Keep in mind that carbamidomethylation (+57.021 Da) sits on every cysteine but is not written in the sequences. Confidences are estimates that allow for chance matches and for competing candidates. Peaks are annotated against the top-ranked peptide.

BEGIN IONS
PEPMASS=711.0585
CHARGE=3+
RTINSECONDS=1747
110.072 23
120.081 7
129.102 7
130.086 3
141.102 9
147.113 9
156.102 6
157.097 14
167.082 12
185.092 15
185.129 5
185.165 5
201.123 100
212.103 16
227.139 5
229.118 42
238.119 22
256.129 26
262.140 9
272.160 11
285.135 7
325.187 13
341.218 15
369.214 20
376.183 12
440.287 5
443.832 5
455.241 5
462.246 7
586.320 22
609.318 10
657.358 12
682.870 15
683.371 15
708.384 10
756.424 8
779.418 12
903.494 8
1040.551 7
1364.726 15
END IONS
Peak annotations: 147.113 -> y1 | 262.140 -> y2 | 376.183 -> y3 | 586.320 -> y5 | 657.358 -> y6 | 756.424 -> y7 | 903.494 -> y8 | 1040.551 -> y9 | 1364.726 -> y12 | 682.870 -> y12²⁺ | 229.118 -> b2 | 129.102 -> y1-H2O | 130.086 -> y1-NH3 | 201.123 -> a2 | 272.160 -> a3 | 157.097 -> int. PS-CO | 167.082 -> int. PS-H2O | 185.092 -> int. PS | 185.129 -> int. IA | 212.103 -> int. PN | 238.119 -> int. APS-H2O | 256.129 -> int. APS | 285.135 -> int. HF | 325.187 -> int. PNI | 369.214 -> int. IAPS | 455.241 -> int. HFVA | 462.246 -> int. PNIH | 609.318 -> int. PNIHF | 708.384 -> int. PNIHFV | 110.072 -> Imm-H | 120.081 -> Imm-F | 683.371 -> y12²⁺ iso1
Plausible peptides:
1) DIAPSALVPNIHFVAPINDK - very high, 99%
PTMs: none; Formula: C98H155N25O28; Monoisotopic mass: 2130.1473 Da; Mass error: +3.0 ppm; Share of listed intensity explained: 89%; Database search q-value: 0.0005; Neutral mass: 2130.154 Da; Order not fixed by the main ion series: D1-I2, A3-V8, P9-I11, P16-I17

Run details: Proteins were cut into peptides with trypsin. Instrument for these spectra: Q Exactive.